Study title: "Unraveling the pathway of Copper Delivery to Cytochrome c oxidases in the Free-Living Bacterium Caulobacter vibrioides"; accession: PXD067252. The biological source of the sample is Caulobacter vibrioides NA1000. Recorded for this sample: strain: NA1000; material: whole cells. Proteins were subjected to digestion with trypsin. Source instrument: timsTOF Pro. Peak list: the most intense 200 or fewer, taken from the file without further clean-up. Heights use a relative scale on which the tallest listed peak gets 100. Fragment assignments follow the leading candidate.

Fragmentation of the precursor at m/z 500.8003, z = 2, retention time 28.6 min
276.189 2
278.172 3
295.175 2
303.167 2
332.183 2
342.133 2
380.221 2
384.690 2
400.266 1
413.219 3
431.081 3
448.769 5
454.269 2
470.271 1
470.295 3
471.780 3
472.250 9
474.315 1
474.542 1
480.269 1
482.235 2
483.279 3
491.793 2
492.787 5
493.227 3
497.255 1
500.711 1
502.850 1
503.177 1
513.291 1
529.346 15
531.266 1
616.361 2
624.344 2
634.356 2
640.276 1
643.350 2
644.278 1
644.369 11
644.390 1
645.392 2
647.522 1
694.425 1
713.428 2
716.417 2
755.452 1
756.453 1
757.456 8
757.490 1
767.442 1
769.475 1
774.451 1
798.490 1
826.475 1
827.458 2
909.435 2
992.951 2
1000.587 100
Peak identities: 1000.587 prec, 529.346 y5, 644.369 y6, 472.250 b4, 757.456 y7, 448.769 y8-NH3++, 491.793 prec-H2O++, 624.344 b6-H2O, 826.475 b8
Suggested sequence: SRLDGLLAR, 99%
PTMs: none
Calculated monoisotopic mass: 999.5825 Da
Protein: MerR-family transcriptional regulator (CCNA_01434, A0A0H3C832)
Position in protein: 132-140
Species: Caulobacter vibrioides
Order not fixed by the main ion series: S1-R2, G5-A8